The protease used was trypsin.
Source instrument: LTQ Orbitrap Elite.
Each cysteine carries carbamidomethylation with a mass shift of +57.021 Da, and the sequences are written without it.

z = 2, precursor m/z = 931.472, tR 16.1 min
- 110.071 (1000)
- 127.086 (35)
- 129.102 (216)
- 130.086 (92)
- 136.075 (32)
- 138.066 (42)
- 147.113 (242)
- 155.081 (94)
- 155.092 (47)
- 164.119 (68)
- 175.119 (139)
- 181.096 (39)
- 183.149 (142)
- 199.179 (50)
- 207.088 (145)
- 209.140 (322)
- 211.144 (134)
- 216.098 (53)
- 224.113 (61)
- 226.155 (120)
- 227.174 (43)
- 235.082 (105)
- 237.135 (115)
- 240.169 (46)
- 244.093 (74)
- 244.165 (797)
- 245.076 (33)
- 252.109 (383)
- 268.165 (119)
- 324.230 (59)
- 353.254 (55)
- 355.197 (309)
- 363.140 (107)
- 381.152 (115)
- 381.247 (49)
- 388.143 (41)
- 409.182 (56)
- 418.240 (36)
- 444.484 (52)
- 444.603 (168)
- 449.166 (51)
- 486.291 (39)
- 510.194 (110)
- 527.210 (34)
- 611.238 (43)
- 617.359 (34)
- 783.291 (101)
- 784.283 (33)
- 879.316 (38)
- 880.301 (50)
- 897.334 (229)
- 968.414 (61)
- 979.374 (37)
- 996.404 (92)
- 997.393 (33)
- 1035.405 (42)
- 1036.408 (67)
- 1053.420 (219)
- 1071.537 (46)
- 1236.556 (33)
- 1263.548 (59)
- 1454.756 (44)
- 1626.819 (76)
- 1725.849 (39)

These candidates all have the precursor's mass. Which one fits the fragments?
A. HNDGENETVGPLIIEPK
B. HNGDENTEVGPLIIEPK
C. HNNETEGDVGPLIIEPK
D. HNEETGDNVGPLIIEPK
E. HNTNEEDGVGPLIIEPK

D (HNEETGDNVGPLIIEPK).

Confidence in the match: near certain
Fragment matches: 110.071 (Imm-H), 127.086 (GP-CO internal), 129.102 (y1-H2O), 130.086 (y1-NH3), 147.113 (y1), 155.081 (GP internal), 183.149 (PL-CO internal), 199.179 (LI-CO internal), 211.144 (PL internal), 216.098 (NE-CO internal), 224.113 (a2), 226.155 (y2-H2O), 227.174 (LI internal), 235.082 (b2-NH3), 244.093 (NE internal), 244.165 (y2), 252.109 (b2), 268.165 (GPL internal), 324.230 (PLI internal), 355.197 (y3-H2O), 363.140 (b3-H2O), 381.152 (b3), 381.247 (GPLI internal), 388.143 (TGDN internal), 449.166 (b8(2+)), 486.291 (y4), 510.194 (b4), 527.210 (b10(2+)), 611.238 (b5), 783.291 (b7), 879.316 (b8-H2O), 880.301 (b8-NH3), 897.334 (b8), 979.374 (b9-NH3), 996.404 (b9), 1035.405 (b10-H2O), 1036.408 (b10-NH3), 1053.420 (b10), 1263.548 (b12)